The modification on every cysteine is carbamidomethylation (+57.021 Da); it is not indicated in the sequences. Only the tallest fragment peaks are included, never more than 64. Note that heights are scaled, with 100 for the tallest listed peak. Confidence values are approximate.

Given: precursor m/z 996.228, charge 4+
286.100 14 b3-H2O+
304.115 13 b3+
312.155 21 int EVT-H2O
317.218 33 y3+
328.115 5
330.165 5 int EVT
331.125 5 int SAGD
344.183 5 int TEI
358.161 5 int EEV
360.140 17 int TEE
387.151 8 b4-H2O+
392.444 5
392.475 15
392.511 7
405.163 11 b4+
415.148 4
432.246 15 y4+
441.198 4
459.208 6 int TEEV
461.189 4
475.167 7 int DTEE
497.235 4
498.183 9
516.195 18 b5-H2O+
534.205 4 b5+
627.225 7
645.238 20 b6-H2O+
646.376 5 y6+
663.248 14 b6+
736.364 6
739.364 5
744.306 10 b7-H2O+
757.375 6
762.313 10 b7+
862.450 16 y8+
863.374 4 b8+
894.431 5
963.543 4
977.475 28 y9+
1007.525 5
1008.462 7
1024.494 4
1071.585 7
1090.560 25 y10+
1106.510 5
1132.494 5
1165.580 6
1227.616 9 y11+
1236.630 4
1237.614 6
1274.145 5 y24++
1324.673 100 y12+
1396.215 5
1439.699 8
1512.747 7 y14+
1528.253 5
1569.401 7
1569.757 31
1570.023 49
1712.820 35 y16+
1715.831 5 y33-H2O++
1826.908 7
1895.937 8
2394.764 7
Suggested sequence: TSDTEEVTEISAGDLAEIHSAIAESTPHLDSETIDGLK, probable, 90%
Elemental formula: C167H269N43O69; Calculated mass: 3980.8862 Da; Intensity explained: 65%; Cleavages seen: 17 of 37; Precursor neutral mass: 3980.883 Da

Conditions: Sampled organism(s): Schistosoma mansoni. The sample: material: esophageal fragment; time: adult, 45 days after mouse infection. The peptides result from digestion with trypsin.